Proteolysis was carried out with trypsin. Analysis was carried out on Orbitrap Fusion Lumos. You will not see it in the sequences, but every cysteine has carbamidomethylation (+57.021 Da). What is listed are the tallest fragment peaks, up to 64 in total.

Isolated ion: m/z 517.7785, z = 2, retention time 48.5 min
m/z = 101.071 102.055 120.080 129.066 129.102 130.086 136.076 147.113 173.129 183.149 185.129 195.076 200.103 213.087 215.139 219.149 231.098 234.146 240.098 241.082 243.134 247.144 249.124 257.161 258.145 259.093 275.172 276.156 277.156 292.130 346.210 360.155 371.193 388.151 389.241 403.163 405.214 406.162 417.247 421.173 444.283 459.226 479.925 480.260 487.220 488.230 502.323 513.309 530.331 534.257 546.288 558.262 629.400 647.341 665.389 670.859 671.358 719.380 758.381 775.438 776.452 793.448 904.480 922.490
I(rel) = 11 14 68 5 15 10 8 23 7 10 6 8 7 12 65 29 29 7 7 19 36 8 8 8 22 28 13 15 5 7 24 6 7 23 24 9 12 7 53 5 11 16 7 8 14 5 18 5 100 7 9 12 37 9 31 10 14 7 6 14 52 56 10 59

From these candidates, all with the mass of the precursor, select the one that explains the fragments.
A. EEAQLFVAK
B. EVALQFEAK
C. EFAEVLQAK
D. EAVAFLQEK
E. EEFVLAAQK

The answer is E, EEFVLAAQK. A count of matched b and y ions gives 3 for A, 1 for B, 2 for C, 3 for D and 8 for E.

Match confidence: near certain
Fragment ions:
- y1, 147.113
- y2, 275.172
- y3, 346.210
- y4, 417.247
- y5, 530.331
- y6, 629.400
- b2, 259.093
- b3, 406.162
- y1-18, 129.102
- y1-17, 130.086
- y2-18, 257.161
- y2-17, 258.145
- y5-17, 513.309
- b2-18, 241.082
- b3-18, 388.151
- b4-18, 487.220
- a1, 102.055
- a2, 231.098
- int. LA, 185.129
- int. AQ, 200.103
- int. FV-28, 219.149
- int. FV, 247.144
- Imm-Q, 101.071
- Imm-F, 120.080
Looks chimeric with: IEQYLLEK (2+), giving b2 243.134, y2 276.156, b3 371.193, y3 389.241, y4 502.323, b4 534.257, b5 647.341, y5 665.389, y6 793.448, y7 922.490